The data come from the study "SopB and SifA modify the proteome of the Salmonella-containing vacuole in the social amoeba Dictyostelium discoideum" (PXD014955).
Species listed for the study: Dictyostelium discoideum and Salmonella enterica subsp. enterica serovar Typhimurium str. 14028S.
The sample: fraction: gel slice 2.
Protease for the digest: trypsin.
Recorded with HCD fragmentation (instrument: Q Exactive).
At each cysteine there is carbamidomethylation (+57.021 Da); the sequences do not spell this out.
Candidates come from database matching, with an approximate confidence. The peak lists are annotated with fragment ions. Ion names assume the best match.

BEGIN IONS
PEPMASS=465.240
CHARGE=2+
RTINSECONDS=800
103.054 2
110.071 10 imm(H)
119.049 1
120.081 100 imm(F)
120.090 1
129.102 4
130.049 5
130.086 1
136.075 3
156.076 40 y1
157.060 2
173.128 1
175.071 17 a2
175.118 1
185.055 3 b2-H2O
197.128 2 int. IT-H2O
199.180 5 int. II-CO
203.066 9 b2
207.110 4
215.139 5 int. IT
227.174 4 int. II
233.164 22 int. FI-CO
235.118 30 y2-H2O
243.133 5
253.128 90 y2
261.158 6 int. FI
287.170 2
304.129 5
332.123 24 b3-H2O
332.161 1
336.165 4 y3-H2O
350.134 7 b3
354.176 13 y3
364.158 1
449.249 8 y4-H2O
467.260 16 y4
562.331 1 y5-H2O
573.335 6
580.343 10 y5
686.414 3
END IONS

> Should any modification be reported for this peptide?
No.

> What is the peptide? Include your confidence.
DSFIITPH, probability 99%

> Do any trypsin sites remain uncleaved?
There are none.

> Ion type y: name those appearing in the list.
y1, y2, y3, y4 and y5.